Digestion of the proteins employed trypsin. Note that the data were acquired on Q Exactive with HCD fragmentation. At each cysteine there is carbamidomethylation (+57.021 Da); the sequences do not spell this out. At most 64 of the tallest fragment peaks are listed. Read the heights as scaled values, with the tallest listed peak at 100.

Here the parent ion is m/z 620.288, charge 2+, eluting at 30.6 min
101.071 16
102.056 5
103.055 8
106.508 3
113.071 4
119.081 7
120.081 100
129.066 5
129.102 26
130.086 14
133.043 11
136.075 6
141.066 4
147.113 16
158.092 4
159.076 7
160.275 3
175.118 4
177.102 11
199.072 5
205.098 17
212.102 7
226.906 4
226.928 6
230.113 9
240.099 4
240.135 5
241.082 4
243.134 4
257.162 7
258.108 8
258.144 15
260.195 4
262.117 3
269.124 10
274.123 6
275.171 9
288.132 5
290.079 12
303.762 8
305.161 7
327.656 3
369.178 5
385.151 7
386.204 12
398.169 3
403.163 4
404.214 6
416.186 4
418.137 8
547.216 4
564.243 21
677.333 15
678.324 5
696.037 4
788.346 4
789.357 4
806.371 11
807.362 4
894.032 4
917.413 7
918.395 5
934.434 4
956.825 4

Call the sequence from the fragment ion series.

Given a precursor m/z of 620.288 and a charge of 2+, the neutral mass equals 1238.561 Da.

The y ladder begins at 19.018 (water plus a proton) and is read from the C-terminus:
y1 147.113: +128.095 = K
y2 275.171: +128.058 = Q
y3 404.214: +129.043 = E
y4 564.243: +160.029 = C(+57.02)
y5 677.333: +113.090 = L/I
y6 806.371: +129.038 = E
y7 934.434: +128.063 = Q
What is left from the last y ion to MH+: 305.13 = a stretch of undetermined residues

Combined: (305.13 Da)QELCEQK. These steps give only the mass of each gap. Any L could be I.

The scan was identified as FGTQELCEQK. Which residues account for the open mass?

- FGT: calculated 305.138, observed 305.13
The whole peptide comes to 1238.560 Da, against 1238.561 measured.

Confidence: 0.99
Identified fragments:
120.081,imm. F
129.102,y1-H2O+
564.243,y4+
205.098,b2+
147.113,y1+
101.071,imm. Q
258.144,y2-NH3+
677.333,y5+
130.086,y1-NH3+
386.204,y3-H2O+
290.079,CE internal
177.102,a2+
806.371,y6+
133.043,imm. C(cam)
230.113,TQ internal
275.171,y2+
258.108,QE internal
418.137,CEQ internal
917.413,y7-NH3+
159.076,GT internal
257.162,y2-H2O+
212.102,TQ-H2O internal
404.214,y3+
274.123,LC internal
102.056,imm. E
288.132,b3-H2O+
243.134,EL internal
547.216,y4-NH3+
403.163,ELC internal
934.434,y7+
240.099,QE-H2O internal
141.066,GT-H2O internal